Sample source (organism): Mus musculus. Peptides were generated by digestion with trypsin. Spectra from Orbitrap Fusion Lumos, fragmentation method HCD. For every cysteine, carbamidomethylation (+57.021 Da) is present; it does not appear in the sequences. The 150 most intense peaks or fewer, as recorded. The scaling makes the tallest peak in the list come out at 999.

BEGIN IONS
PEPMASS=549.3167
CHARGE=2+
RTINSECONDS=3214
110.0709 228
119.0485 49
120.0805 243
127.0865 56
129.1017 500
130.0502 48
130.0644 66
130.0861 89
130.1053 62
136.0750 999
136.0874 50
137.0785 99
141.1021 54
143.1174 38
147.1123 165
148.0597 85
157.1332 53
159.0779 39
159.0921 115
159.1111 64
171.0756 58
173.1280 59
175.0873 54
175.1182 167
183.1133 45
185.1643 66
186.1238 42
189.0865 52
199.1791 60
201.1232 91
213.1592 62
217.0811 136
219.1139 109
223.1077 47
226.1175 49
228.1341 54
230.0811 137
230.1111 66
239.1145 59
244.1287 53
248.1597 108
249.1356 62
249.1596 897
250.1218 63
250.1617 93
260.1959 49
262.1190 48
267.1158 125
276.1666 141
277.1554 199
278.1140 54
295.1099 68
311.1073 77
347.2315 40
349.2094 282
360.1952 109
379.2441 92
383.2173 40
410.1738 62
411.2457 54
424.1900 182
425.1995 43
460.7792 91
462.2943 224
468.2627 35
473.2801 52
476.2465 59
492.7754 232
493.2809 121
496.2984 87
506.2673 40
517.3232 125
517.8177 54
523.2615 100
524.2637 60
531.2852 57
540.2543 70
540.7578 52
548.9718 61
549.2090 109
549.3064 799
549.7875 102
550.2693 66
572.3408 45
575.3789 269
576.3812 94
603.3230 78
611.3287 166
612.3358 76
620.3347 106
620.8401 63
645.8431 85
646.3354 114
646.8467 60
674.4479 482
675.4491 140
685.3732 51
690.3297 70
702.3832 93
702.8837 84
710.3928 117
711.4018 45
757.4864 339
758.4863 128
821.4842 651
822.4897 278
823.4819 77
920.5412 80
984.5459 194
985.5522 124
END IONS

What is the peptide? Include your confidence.
1. LYM[Oxidation]VLITTK - almost certain

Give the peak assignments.
129.1017: y1-18; 130.0861: y1-17; 136.0750: imm. Y; 137.0785: imm. Y iso1; 147.1123: y1; 185.1643: VL-28 internal; 213.1592: VL internal; 248.1597: y2; 249.1596: a2; 250.1617: a2 iso1; 277.1554: b2; 311.1073: YM[Oxidation] internal; 349.2094: y3; 360.1952: b3-64; 379.2441: y7-64(2+); 410.1738: YM[Oxidation]V internal; 411.2457: y7(2+); 424.1900: b3; 460.7792: y8-64(2+); 462.2943: y4; 473.2801: M[Oxidation]VLI internal; 492.7754: y8(2+); 493.2809: y8(2+) iso1; 517.3232: precursor-64(2+); 523.2615: b4; 524.2637: b4 iso1; 575.3789: y5; 576.3812: y5 iso1; 674.4479: y6; 675.4491: y6 iso1; 757.4864: y7-64; 758.4863: y7-64 iso1; 821.4842: y7; 822.4897: y7 iso1; 984.5459: y8; 985.5522: y8 iso1

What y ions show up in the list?
y1, y2, y3, y4, y5, y6, y7 and y8.

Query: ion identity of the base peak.
m/z 136.0750 represents imm. Y, namely the immonium ion of tyrosine.

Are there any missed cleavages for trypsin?
Missed cleavages: none.